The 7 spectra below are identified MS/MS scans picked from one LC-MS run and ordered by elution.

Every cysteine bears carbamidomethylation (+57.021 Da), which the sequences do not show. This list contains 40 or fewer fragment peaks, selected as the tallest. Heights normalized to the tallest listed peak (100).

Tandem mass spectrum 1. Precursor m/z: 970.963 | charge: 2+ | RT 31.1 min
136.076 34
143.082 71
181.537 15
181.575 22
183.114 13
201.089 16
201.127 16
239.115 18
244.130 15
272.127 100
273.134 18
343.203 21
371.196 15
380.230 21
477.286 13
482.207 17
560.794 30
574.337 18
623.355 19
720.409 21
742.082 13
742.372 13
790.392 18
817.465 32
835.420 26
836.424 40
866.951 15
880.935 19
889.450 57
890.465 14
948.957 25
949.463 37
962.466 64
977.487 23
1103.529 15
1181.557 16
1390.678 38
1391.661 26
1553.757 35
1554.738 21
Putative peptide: AAEVYGTERQPRTHYY
Chance of being right: 90%
Assignments:
272.127,b_3
143.082,b_2
962.466,precursor-NH3++
836.424,y_6
1390.678,y_11-NH3
1553.757,y_12-NH3
136.076,immonium Y
560.794,y_8++
835.420,y_13++
977.487,b_9
343.203,a_4
790.392,b_14-NH3++
239.115,int(TH)
482.207,y_3
201.089,int(AE)
244.130,a_3
1103.529,y_8-NH3
371.196,b_4

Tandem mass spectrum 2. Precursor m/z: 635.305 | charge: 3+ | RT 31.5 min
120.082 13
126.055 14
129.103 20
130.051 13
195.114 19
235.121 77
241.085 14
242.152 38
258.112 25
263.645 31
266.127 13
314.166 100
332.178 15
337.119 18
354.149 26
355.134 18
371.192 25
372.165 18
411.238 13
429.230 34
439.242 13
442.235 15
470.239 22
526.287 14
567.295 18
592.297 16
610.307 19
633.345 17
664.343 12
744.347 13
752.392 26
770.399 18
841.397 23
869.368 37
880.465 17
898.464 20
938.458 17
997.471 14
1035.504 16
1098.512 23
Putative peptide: HQGLSSPVTKSFNRGEC
Chance of being right: 90%
Assignments:
869.368,y_7
1098.512,y_9
610.307,b_6
592.297,b_6-H2O
997.471,y_8
120.082,immonium F
266.127,b_2

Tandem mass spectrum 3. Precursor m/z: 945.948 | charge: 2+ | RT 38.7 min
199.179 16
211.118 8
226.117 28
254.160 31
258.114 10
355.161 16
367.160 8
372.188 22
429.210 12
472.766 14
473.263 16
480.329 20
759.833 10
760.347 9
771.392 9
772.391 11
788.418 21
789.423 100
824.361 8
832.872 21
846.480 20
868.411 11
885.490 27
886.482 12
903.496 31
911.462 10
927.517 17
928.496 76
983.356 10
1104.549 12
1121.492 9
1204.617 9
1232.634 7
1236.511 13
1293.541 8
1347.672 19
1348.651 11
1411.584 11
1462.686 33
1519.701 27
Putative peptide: LLPRPPGDSGNQDDGPQQ
Chance of being right: 90%
Assignments:
1462.686,b_14
1519.701,b_15
372.188,y_3
832.872,y_16++
846.480,b_8
480.329,b_4
1347.672,b_13
199.179,a_2
355.161,y_3-NH3
429.210,y_4
1411.584,y_14
760.347,b_15++
824.361,y_16-NH3++
367.160,int(PPGD)
1232.634,b_12

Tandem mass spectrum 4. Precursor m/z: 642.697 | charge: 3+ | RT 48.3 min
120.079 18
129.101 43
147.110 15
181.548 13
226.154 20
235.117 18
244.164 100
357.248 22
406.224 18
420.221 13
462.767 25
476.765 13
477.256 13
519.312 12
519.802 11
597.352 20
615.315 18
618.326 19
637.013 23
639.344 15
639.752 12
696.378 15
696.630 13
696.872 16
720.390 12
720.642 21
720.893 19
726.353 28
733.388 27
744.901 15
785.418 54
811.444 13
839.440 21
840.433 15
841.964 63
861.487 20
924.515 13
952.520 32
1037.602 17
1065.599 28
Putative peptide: (pyro)-QDNTRKIIIKNFDIPK
Chance of being right: 99%
Assignments:
244.164,y_2
841.964,b_14++
785.418,b_13++
129.101,y_1-H2O
952.520,b_8
726.353,b_6
1065.599,b_9
733.388,y_6
637.013,precursor-NH3+++
357.248,y_3
839.440,b_7
861.487,y_7
597.352,b_10++
226.154,y_2-H2O
120.079,immonium F
1037.602,a_9
147.110,y_1
420.221,b_7++
476.765,b_8++
811.444,a_7

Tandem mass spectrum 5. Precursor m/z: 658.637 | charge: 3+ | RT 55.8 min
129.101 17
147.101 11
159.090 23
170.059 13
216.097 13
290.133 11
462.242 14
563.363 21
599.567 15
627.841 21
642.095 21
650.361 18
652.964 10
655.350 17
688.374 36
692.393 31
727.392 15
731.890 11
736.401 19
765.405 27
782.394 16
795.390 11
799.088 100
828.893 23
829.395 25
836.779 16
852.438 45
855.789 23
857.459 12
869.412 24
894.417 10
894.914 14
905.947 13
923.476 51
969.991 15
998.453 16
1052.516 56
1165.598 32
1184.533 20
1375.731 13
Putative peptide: WMCLAKWESGYNTRAT
Chance of being right: 90%
Assignments:
829.395,y_14++ 13C
869.412,y_8
159.090,immonium W
828.893,y_14++
1184.533,y_10
998.453,y_9
894.914,y_15++ 13C
290.133,a_2
894.417,y_15++
652.964,precursor-NH3+++

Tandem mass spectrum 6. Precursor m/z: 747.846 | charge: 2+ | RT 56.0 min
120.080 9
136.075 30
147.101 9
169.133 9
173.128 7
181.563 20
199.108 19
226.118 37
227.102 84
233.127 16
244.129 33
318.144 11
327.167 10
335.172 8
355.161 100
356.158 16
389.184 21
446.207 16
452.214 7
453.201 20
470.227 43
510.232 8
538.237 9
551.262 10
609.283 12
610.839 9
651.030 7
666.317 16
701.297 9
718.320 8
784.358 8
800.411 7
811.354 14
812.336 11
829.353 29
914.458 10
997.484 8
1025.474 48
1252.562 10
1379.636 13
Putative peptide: YGYGPYQPVPEQP
Chance of being right: 99%
Assignments:
355.161,y_3-H2O
227.102,y_2-NH3
1025.474,b_9
470.227,y_4
226.118,y_2-H2O
244.129,y_2
136.075,immonium Y
829.353,b_7
389.184,int(PYQ)
453.201,y_4-NH3
446.207,int(GPYQ)
356.158,a_3
811.354,b_7-H2O
1379.636,b_12
318.144,int(YGP)
812.336,b_7-NH3
701.297,b_6
538.237,b_5
997.484,a_9
452.214,y_4-H2O

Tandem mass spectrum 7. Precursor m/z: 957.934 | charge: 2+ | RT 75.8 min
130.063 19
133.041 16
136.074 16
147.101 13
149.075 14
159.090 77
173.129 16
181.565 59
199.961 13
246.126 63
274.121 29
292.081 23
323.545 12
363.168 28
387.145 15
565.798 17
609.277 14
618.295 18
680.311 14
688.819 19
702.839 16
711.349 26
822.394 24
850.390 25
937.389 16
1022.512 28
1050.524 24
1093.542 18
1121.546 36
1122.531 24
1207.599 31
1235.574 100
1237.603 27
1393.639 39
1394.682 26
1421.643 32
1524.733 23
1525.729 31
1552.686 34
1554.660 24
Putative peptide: GMDGYRGISLANWMCLA
Chance of being right: 85%
Not ruled out: anything else (15%)
Assignments:
1235.574,b_12
159.090,immonium W
1121.546,b_11
1552.686,b_14
1421.643,b_13
363.168,y_3
1022.512,a_10
711.349,b_13++
850.390,b_8
822.394,a_8
1050.524,b_10
618.295,b_12++
1093.542,a_11
136.074,immonium Y

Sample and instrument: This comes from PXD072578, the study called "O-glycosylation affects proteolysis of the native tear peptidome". Sample species: Homo sapiens. Conditions of this sample: material: tear fluid; extract: endogenous peptides (10 kDa filtrate). Protease treatment was omitted before the peptides were measured. MS instrument: Orbitrap Eclipse | fragmentation: HCD.